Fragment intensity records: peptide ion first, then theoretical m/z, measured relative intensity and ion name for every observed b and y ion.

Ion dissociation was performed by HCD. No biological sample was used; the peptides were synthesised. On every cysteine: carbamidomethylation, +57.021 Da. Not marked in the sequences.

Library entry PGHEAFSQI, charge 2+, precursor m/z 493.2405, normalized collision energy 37
132.102, 78 = y1
155.081, 4 = b2
211.095, 8 = b4^2
246.614, 25 = b5^2
260.160, 4 = y2
292.140, 46 = b3
363.664, 7 = b7^2
421.183, 61 = b4
492.220, 100 = b5
639.289, 39 = b6
726.321, 16 = b7
854.379, 5 = b8

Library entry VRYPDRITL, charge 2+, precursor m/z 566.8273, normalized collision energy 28
132.102, 12 = y1
233.150, 30 = y2
256.177, 31 = b2
357.711, 6 = y6^2
394.214, 55 = b6^2
419.240, 13 = b3
439.243, 6 = y7^2
450.756, 16 = b7^2
501.280, 37 = b8^2
502.335, 77 = y4
517.293, 10 = y8^2
631.320, 74 = b5
714.414, 61 = y6
877.478, 100 = y7

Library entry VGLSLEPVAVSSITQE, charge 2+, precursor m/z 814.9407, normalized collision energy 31
148.060, 13 = y1
157.097, 5 = b2
270.181, 11 = b3
276.119, 72 = y2
357.213, 17 = b4
377.167, 100 = y3
490.251, 8 = y4
599.340, 43 = b6
664.315, 13 = y6
696.393, 21 = b7
763.383, 7 = y7
795.461, 24 = b8
866.498, 55 = b9
965.567, 28 = b10
1030.542, 17 = y10
1052.599, 6 = b11
1139.631, 5 = b12
1159.584, 1 = y11
1353.762, 1 = b14

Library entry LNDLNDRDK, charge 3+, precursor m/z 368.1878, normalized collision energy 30
147.113, 25 = y1
228.134, 5 = b2
324.159, 6 = y5^2
343.161, 8 = b3
380.701, 24 = y6^2
418.241, 23 = y3
438.215, 36 = y7^2
495.236, 30 = y8^2
533.268, 25 = y4
647.311, 100 = y5
760.395, 25 = y6
875.422, 17 = y7

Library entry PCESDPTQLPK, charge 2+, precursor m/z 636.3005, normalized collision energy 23
147.113, 8 = y1
244.166, 66 = y2
258.091, 57 = b2
357.250, 14 = y3
387.133, 28 = b3
474.165, 11 = b4
485.308, 3 = y4
587.774, 40 = y10^2
589.192, 89 = b5
683.409, 100 = y6
798.436, 13 = y7
885.468, 25 = y8
915.351, 9 = b8
1014.510, 53 = y9
1028.435, 38 = b9
1174.541, 17 = y10

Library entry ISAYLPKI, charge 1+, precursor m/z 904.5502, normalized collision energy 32
201.123, 9 = b2
260.197, 24 = y2
272.160, 22 = b3
357.250, 100 = y3
435.224, 40 = b4
470.334, 12 = y4

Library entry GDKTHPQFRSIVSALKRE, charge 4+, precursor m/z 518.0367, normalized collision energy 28
148.060, 6 = y1
173.056, 2 = b2
270.132, 2 = b5^2
273.174, 5 = y4^2
301.151, 1 = b3
304.162, 2 = y2
308.692, 5 = y5^2
352.208, 7 = y6^2
382.688, 2 = b7^2
385.528, 1 = b10^3
401.743, 2 = y7^2
402.198, 4 = b4
423.223, 3 = b11^3
432.257, 14 = y3
456.246, 8 = b12^3
485.256, 8 = b13^3
508.935, 3 = b14^3
510.963, 100 = y13^3
539.257, 22 = b5
545.341, 11 = y4
556.650, 36 = y14^3
590.332, 34 = y15^3
616.378, 4 = y5
633.030, 16 = y16^3
634.331, 9 = b11^2
653.385, 4 = y11^2
671.373, 2 = y17^3
683.865, 6 = b12^2
703.410, 14 = y6
717.415, 3 = y12^2
727.381, 6 = b13^2
762.900, 9 = b14^2
765.941, 32 = y13^2